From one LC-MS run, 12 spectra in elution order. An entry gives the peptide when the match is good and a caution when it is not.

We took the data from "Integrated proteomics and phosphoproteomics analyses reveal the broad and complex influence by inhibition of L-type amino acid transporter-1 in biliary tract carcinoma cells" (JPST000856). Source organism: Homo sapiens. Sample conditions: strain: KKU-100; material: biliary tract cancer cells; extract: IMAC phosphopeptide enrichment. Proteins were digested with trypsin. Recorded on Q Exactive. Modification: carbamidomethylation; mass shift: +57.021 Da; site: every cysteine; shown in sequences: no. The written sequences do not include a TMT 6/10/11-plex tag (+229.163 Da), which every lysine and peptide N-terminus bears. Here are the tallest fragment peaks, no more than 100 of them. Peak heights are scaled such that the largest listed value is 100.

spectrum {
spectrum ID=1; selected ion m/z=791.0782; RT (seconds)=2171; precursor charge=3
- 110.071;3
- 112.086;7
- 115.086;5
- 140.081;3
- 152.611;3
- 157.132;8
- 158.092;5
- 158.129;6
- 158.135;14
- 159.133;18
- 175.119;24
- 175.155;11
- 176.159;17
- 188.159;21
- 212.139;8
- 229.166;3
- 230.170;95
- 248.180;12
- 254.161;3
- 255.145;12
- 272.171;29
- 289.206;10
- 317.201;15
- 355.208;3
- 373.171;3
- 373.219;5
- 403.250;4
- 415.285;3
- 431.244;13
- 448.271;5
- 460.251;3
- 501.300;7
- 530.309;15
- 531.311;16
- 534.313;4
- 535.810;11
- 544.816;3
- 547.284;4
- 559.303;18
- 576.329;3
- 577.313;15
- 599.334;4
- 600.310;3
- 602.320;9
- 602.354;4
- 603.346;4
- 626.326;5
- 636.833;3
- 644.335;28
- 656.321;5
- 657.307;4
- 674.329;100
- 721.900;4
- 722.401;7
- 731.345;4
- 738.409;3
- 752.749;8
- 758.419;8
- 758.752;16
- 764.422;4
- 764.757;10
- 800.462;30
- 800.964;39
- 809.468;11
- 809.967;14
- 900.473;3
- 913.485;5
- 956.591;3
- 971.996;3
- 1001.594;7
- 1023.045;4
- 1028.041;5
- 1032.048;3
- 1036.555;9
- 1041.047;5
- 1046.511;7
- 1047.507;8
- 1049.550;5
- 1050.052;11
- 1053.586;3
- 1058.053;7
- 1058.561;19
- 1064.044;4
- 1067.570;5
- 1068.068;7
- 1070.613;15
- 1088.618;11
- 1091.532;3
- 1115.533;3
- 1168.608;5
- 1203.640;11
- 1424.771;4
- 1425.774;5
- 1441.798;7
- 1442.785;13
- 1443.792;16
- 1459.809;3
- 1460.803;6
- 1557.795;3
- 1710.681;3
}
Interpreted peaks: 112.086 [Imm-R-NH3], 158.092 [y1-NH3], 175.119 [y1], 230.170 [intact tag], 254.161 [y2-H2O], 255.145 [y2-NH3], 272.171 [y2], 289.206 [a1], 317.201 [b1], 355.208 [y3-H2O], 373.171 [internal PSST], 373.219 [y3], 403.250 [a2], 431.244 [b2], 460.251 [y4], 501.300 [y7(2+)], 530.309 [internal GKD], 531.311 [a3], 547.284 [y5], 559.303 [b3], 626.326 [y6-H2O], 644.335 [y6], 656.321 [b4-NH3], 800.462 [y11-H3PO4(2+)], 800.964 [y11-H3PO4(2+) M+1], 1001.594 [y7]
Possible identities: {"SNQNGKDS[Phospho]KPSSTPR with an M+1 precursor": "very strong"}
Matched intensity: 39% | Bond coverage: 10 of 14

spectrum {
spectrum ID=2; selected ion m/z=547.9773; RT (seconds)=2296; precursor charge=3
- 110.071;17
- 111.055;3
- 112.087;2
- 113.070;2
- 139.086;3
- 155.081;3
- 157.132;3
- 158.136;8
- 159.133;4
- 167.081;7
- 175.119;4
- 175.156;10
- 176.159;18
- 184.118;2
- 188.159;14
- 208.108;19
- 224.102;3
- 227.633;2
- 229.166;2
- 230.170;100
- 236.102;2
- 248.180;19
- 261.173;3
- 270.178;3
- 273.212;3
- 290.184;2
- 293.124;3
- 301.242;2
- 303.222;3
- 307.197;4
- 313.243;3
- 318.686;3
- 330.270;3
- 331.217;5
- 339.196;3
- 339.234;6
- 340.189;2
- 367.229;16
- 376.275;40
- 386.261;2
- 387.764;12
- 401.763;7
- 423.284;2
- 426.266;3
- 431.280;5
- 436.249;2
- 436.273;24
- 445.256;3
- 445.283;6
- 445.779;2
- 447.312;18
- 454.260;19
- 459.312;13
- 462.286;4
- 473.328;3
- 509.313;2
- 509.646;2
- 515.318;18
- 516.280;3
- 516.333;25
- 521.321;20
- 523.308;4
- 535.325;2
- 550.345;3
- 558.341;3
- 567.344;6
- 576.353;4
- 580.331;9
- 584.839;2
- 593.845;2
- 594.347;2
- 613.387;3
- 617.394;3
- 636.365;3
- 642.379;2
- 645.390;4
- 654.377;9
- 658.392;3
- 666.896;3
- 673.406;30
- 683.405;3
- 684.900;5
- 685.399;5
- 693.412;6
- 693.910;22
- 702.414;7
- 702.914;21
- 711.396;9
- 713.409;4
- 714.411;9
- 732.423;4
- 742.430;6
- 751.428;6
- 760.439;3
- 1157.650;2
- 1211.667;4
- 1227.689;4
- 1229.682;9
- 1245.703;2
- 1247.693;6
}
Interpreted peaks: 230.170 [intact tag], 303.222 [a1], 331.217 [b1], 376.275 [y1], 401.763 [b3(2+)], 436.273 [b4-H3PO4(2+)], 445.256 [b2], 447.312 [y2], 515.318 [p-H3PO4(3+)], 550.345 [y6-H3PO4(2+)], 558.341 [y3-H2O], 576.353 [y3], 584.839 [b7-H3PO4(2+)], 673.406 [y4], 742.430 [y5-H3PO4]
Possible identities: {"TNKS[Phospho]PEAK": "strong"}
Matched intensity: 34% | Bond coverage: 7 of 7

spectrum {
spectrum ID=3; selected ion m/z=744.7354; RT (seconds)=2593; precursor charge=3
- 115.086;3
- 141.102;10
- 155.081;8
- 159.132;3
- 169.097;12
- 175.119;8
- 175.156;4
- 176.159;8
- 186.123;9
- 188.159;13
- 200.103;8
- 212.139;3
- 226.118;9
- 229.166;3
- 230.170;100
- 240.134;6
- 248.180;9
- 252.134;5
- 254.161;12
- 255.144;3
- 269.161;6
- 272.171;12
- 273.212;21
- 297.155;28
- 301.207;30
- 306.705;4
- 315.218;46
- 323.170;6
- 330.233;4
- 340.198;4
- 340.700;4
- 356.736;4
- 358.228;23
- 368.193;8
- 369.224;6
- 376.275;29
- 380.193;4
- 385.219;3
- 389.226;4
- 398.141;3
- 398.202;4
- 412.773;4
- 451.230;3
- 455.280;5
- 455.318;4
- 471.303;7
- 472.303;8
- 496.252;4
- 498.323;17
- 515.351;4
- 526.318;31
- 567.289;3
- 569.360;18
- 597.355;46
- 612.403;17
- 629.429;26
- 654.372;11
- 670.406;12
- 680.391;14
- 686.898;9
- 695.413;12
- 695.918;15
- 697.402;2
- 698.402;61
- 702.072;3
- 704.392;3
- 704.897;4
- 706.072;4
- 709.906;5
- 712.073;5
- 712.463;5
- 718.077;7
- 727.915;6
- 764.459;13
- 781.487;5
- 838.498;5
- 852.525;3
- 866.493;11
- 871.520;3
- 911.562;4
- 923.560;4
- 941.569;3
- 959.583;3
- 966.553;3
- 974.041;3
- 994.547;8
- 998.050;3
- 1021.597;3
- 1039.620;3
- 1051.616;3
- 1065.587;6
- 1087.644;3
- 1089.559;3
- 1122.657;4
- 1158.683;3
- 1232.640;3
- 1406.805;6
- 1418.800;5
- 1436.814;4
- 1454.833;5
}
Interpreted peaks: 141.102 [internal PA-CO], 155.081 [internal GP], 169.097 [internal PA], 200.103 [internal AQ], 226.118 [internal GPA], 230.170 [intact tag], 240.134 [internal PAA], 254.161 [internal PR], 273.212 [a1], 297.155 [internal PAQ], 301.207 [b1], 306.705 [y3-NH3(2+)], 315.218 [y3(2+)], 330.233 [a2], 356.736 [y4-H3PO4(2+)], 358.228 [b2], 368.193 [internal PAQA], 376.275 [y1], 398.202 [internal TPAQ], 455.280 [b3], 496.252 [internal PAQAQ], 498.323 [a4], 515.351 [y2-NH3], 526.318 [b4], 567.289 [internal PAQAQA], 569.360 [a5], 597.355 [b5], 612.403 [y3-NH3], 629.429 [y3], 670.406 [a6], 680.391 [b6-H2O], 698.402 [b6], 712.073 [p-H3PO4(3+)], 712.463 [y4-H3PO4], 838.498 [a8], 866.493 [b8], 941.569 [y7-H3PO4], 966.553 [a9], 994.547 [b9], 1065.587 [b10], 1436.814 [y12-H3PO4]
Possible identities: {"AGPAATPAQAQAAST[Phospho]PRK": "very strong"}
Matched intensity: 68% | Bond coverage: 11 of 17

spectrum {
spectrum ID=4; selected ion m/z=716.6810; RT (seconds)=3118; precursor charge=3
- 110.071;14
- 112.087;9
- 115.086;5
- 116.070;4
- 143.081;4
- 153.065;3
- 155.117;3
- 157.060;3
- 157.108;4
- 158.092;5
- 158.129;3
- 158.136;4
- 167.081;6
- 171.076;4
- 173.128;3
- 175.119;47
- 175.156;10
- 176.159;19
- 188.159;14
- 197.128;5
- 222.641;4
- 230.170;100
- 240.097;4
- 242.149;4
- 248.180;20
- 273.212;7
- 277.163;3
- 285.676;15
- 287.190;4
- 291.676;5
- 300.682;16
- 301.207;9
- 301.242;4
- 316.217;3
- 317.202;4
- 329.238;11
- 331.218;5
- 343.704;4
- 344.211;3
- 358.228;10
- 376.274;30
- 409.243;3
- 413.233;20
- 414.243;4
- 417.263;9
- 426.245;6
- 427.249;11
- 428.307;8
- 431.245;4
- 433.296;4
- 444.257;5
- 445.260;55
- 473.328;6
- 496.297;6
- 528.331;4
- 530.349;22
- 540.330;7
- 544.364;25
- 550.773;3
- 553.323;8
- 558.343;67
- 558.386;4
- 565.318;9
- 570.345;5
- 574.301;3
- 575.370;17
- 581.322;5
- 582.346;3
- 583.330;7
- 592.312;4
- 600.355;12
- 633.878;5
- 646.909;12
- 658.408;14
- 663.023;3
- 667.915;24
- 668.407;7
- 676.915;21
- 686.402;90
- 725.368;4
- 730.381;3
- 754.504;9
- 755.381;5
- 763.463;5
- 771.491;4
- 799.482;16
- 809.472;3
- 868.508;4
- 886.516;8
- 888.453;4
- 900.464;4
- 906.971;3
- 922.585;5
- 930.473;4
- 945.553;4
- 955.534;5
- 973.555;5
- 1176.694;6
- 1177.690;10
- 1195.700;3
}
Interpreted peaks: 112.087 [Imm-R-NH3], 157.108 [y1-H2O], 158.092 [y1-NH3], 175.119 [y1], 230.170 [intact tag], 273.212 [a1], 300.682 [y5-H3PO4(2+)], 301.207 [b1], 331.218 [y2], 358.228 [b2], 417.263 [a3], 427.249 [b3-H2O], 445.260 [b3], 530.349 [a4], 540.330 [b4-H2O], 558.343 [b4], 600.355 [y5-H3PO4], 658.408 [a5], 686.402 [b5], 771.491 [a6], 799.482 [b6], 868.508 [b7-H2O], 886.516 [b7], 930.473 [y9-H3PO4], 945.553 [a8], 955.534 [b8-H2O], 973.555 [b8]
Possible identities: {"AGSLQLSSM[Oxidation]SAGN[Deamidated]S[Phospho]SLRR": "strong"}
Matched intensity: 51% | Bond coverage: 10 of 17

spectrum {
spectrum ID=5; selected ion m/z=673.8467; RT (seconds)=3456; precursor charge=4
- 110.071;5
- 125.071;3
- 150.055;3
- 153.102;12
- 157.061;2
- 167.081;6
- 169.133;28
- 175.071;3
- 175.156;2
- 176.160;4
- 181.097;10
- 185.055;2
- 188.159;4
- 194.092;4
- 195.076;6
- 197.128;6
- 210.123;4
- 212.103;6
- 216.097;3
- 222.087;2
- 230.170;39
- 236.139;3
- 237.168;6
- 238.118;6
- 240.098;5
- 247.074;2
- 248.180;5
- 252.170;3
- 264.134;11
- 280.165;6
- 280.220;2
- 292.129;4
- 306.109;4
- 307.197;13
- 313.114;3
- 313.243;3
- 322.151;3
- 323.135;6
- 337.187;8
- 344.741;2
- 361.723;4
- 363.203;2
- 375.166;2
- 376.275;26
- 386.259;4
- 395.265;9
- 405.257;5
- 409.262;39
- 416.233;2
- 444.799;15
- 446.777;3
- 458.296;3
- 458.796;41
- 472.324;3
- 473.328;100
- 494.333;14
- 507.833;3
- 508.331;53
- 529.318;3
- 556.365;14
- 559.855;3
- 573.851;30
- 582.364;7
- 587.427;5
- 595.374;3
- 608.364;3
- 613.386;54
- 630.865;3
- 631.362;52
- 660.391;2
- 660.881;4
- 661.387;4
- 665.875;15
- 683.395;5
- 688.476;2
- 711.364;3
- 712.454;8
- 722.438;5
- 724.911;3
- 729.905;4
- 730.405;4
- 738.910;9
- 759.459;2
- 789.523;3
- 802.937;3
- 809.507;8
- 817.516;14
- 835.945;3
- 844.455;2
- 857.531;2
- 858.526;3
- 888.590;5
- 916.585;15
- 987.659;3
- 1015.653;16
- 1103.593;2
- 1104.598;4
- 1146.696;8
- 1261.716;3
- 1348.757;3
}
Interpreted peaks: 169.133 [internal PV-CO], 197.128 [internal PV], 216.097 [internal SQ], 230.170 [intact tag], 237.168 [y2(2+)], 307.197 [y4-H3PO4(2+)], 344.741 [b2(2+)], 376.275 [y1], 405.257 [y6-H3PO4(2+)], 409.262 [b3(2+)], 458.796 [b4(2+)], 473.328 [y2], 508.331 [b5(2+)], 556.365 [y3-H3PO4], 573.851 [b6(2+)], 587.427 [b1], 613.386 [y4-H3PO4], 665.875 [b8-NH3(2+)], 688.476 [b2], 711.364 [y4], 712.454 [y5-H3PO4], 729.905 [b9-NH3(2+)], 730.405 [b9-NH3(2+) M+1], 789.523 [a3], 809.507 [y6-H3PO4], 817.516 [b3], 888.590 [a4], 916.585 [b4], 987.659 [a5], 1015.653 [b5], 1146.696 [b6]
Possible identities: {"KTEVVMNSQQT[Phospho]PVGT[Phospho]PK with an M+1 precursor": "moderate", "KTEVVMNS[Phospho]QQTPVGT[Phospho]PK with an M+1 precursor": "very weak"}
The peaks do not settle the modification site.

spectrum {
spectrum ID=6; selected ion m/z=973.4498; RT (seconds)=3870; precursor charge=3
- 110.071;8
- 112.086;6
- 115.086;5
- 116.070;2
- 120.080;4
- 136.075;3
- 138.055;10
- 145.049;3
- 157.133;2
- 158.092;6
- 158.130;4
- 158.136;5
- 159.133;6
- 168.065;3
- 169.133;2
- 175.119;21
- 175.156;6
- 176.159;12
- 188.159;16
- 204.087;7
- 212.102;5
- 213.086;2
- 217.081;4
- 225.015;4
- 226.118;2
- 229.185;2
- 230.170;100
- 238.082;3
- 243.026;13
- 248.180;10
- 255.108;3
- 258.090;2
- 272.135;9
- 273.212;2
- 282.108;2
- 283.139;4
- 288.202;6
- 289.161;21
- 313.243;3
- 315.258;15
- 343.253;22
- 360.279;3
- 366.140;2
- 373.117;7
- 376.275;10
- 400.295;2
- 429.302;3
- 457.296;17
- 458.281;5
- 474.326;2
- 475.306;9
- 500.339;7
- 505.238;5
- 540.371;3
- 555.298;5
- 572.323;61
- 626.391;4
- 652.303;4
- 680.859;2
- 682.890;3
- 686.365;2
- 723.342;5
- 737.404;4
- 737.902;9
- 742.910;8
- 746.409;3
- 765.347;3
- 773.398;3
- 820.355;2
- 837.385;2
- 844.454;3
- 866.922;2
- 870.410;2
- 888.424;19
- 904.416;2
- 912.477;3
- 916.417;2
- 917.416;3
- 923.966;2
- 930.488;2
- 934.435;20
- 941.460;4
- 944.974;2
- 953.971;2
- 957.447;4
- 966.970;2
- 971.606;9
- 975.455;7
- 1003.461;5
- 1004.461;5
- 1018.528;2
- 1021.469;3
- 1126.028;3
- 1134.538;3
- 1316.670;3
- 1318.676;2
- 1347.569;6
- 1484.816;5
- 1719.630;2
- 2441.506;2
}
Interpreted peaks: 112.086 [Imm-R-NH3], 120.080 [Imm-F], 158.092 [y1-NH3], 175.119 [y1], 230.170 [intact tag], 272.135 [y2-NH3], 283.139 [internal PNA], 289.161 [y2], 315.258 [a1], 343.253 [b1], 373.117 [internal PCD], 429.302 [a2], 457.296 [b2], 505.238 [y4], 555.298 [b3-NH3], 572.323 [b3], 652.303 [y5], 680.859 [y10-H2O(2+)], 686.365 [b5], 723.342 [y6], 737.404 [y11-H2O(2+)], 746.409 [y11(2+)], 820.355 [y7-NH3], 837.385 [y7], 870.410 [b7-H3PO4], 916.417 [y8-H2O], 917.416 [y8-NH3], 930.488 [internal PCDLKS], 934.435 [y8], 957.447 [b8-H3PO4], 966.970 [y15-H2O(2+)], 1003.461 [y9-H2O], 1004.461 [y9-H2O M+1], 1021.469 [y9]
Possible identities: {"LNN[Deamidated]GGS[Phospho]DSPCDLKSPNAFSENR": "strong"}
Matched intensity: 55% | Bond coverage: 13 of 21

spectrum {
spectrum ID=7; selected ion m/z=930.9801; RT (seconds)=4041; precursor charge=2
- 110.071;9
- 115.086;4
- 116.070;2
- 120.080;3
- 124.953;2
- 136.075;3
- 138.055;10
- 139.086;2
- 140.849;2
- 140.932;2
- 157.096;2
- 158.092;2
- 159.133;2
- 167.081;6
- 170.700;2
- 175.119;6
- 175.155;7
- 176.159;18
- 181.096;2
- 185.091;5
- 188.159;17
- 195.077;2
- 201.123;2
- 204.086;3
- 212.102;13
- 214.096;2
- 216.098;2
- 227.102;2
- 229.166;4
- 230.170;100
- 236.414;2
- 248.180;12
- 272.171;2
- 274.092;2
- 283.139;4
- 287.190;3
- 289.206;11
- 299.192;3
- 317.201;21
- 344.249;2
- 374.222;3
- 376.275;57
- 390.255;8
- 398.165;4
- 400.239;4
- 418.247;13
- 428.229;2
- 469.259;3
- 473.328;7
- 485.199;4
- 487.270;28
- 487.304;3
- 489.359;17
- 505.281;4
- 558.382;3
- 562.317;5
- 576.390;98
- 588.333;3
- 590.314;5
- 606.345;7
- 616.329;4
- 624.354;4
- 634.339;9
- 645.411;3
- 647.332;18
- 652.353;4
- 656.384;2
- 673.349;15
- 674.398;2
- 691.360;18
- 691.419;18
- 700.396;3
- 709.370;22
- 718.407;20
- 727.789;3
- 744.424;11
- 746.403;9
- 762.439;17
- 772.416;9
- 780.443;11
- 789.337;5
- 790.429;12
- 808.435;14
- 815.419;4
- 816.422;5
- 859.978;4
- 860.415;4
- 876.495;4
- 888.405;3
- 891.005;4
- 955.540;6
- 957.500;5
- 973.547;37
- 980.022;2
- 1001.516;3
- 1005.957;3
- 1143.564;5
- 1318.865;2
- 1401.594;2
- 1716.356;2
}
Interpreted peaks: 120.080 [Imm-F], 230.170 [intact tag], 283.139 [internal PNA], 289.206 [a1], 317.201 [b1], 376.275 [y1], 390.255 [a2], 400.239 [b2-H2O], 418.247 [b2], 487.270 [b3-H3PO4], 489.359 [y2], 558.382 [y3-H2O], 576.390 [y3], 634.339 [b4-H3PO4], 691.360 [b5-H3PO4], 789.337 [b5], 790.429 [b6-H3PO4], 860.415 [a6], 888.405 [b6], 955.540 [y7-NH3], 1001.516 [b8-H3PO4]
Possible identities: {"STS[Phospho]FGVPNANSIK with an M+1 precursor": "moderate", "STSFGVPNAN[Deamidated]S[Phospho]IK": "very weak"}

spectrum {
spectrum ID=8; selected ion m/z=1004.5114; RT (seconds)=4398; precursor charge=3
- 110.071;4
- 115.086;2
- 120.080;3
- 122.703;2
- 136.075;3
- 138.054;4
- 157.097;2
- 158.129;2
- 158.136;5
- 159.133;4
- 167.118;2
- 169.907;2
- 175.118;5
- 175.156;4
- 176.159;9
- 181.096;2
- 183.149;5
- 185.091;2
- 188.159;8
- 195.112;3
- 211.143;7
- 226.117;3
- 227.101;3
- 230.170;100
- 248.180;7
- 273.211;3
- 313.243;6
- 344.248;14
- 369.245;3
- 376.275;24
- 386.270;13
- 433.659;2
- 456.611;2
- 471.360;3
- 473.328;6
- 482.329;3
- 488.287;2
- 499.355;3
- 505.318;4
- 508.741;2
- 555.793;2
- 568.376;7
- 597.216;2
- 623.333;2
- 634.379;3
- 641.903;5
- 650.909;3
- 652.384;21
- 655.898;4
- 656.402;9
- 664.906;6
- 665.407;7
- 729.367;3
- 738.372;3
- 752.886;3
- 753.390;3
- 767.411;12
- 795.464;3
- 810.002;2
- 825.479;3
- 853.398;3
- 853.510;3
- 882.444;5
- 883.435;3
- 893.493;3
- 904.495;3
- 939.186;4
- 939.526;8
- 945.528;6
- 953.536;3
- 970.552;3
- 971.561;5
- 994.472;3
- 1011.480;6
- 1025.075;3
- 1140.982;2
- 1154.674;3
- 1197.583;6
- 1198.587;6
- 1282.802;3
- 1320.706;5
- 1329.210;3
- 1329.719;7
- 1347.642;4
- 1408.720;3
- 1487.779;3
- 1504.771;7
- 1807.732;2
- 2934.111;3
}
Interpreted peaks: 120.080 [Imm-F], 230.170 [intact tag], 376.275 [y1], 386.270 [b1], 471.360 [a2], 482.329 [b2-NH3], 488.287 [y2-NH3], 499.355 [b2], 505.318 [y2], 568.376 [b3-H3PO4], 634.379 [y3-H2O], 652.384 [y3], 752.886 [y11(2+)], 753.390 [b4], 767.411 [y4], 882.444 [y5], 1011.480 [y6], 1197.583 [y8], 1198.587 [y8 M+1], 1504.771 [y11]
Possible identities: {"RLS[Phospho]SAS[Phospho]TGKPPLSVEDDFEK with an M+1 precursor": "very weak", "RLS[Phospho]SAST[Phospho]GKPPLSVEDDFEK with an M+1 precursor": "very weak", "RLS[Phospho]S[Phospho]ASTGKPPLSVEDDFEK with an M+1 precursor": "very weak", "RLSS[Phospho]AS[Phospho]TGKPPLSVEDDFEK with an M+1 precursor": "very weak"}
The peaks do not settle the modification site.

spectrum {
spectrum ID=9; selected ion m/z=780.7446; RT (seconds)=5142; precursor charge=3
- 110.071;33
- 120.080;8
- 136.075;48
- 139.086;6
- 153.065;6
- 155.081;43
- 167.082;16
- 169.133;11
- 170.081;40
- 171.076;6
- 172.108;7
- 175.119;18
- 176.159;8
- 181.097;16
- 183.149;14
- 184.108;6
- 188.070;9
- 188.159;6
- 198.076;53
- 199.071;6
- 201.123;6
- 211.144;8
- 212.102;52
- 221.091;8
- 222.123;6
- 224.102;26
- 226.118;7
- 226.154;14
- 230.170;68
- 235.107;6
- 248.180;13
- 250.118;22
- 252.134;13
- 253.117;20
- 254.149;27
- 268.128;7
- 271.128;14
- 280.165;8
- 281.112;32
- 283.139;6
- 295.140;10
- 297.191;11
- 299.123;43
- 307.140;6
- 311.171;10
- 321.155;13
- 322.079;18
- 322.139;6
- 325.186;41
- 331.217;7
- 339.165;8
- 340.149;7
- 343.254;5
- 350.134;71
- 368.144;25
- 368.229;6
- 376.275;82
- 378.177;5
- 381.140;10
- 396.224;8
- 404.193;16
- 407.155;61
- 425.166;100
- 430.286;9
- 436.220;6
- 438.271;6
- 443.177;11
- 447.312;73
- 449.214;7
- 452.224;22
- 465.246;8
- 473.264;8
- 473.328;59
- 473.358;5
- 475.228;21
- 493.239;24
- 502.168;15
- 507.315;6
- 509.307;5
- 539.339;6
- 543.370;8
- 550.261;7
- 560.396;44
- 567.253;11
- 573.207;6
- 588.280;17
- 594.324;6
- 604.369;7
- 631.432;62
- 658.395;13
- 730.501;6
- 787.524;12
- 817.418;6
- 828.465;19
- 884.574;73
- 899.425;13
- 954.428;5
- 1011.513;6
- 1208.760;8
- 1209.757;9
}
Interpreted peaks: none
Possible identities: no peptide assigned

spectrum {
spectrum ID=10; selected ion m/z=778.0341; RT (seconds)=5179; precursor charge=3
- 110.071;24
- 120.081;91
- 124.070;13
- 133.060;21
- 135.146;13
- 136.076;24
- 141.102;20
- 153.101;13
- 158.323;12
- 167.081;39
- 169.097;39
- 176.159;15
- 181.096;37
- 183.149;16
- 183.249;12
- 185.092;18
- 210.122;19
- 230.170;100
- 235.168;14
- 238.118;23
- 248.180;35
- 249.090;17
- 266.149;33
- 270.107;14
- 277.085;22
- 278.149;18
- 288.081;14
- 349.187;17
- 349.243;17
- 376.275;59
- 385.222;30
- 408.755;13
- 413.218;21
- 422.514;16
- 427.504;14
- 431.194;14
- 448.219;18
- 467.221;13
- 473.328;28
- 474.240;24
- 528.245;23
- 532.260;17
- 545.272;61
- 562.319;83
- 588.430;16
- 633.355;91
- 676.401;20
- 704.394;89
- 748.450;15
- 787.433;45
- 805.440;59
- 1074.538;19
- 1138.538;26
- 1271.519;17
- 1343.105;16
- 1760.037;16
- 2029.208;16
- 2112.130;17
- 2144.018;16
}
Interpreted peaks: 120.081 [Imm-F], 133.060 [y1], 230.170 [intact tag], 266.149 [internal PPA], 349.243 [a1], 413.218 [internal PPAF], 431.194 [y4-NH3], 448.219 [y4], 528.245 [y5-NH3], 545.272 [y5], 562.319 [b3], 633.355 [b4], 676.401 [a5], 704.394 [b5], 787.433 [b6-H2O], 805.440 [b6], 1074.538 [b9-CH4SO], 1138.538 [b9]
Possible identities: {"FGQAATM[Oxidation]EGIGAIGGT[Phospho]PPAFN": "strong"}
Matched intensity: 50% | Bond coverage: 8 of 20

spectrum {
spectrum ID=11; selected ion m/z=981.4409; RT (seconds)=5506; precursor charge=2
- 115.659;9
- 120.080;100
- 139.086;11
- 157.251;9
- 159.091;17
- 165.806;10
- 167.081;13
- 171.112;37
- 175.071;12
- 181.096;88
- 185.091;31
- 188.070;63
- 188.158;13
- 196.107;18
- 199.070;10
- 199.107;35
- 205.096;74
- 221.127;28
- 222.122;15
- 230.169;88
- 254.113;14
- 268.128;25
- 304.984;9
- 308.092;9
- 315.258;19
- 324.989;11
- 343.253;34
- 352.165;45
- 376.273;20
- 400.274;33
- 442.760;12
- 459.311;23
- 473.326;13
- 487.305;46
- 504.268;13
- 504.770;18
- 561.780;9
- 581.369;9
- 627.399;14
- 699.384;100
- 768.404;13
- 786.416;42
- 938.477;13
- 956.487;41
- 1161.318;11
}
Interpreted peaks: 120.080 [Imm-F], 159.091 [Imm-W], 167.081 [internal SP-H2O], 171.112 [internal PT-CO], 175.071 [internal SS], 181.096 [internal PT-H2O], 185.091 [internal SP], 199.107 [internal PT], 205.096 [y1], 230.169 [intact tag], 315.258 [a1], 343.253 [b1], 352.165 [y2], 400.274 [b2], 459.311 [a3], 487.305 [b3], 699.384 [b5], 768.404 [b6-H2O], 786.416 [b6], 956.487 [b8-H3PO4]
Possible identities: {"LGSPDSTS[Phospho]PSSSPTFW": "weak", "LGSPDSTSPSSS[Phospho]PTFW": "very weak", "LGSPDST[Phospho]SPSSSPTFW": "very weak"}
The peaks do not settle the modification site.

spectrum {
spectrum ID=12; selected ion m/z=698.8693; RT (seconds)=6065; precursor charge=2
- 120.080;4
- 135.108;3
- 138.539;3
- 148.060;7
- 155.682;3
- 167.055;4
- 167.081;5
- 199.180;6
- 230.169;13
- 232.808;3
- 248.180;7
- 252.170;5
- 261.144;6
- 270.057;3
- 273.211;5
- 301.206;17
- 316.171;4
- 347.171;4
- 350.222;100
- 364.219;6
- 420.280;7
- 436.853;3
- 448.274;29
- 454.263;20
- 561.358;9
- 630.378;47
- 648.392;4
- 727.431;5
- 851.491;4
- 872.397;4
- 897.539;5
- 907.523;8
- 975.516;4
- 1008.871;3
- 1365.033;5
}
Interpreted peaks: 120.080 [Imm-F], 148.060 [y1], 230.169 [intact tag], 261.144 [y2], 273.211 [a1], 301.206 [b1], 420.280 [a2], 448.274 [b2], 561.358 [b3], 630.378 [b4-H3PO4], 727.431 [b5-H3PO4], 851.491 [y8-H3PO4]
Possible identities: {"AFLS[Phospho]PPTLLE": "strong", "AFLSPPT[Phospho]LLE": "very weak"}
The peaks do not settle the modification site.
Matched intensity: 42% | Bond coverage: 5 of 9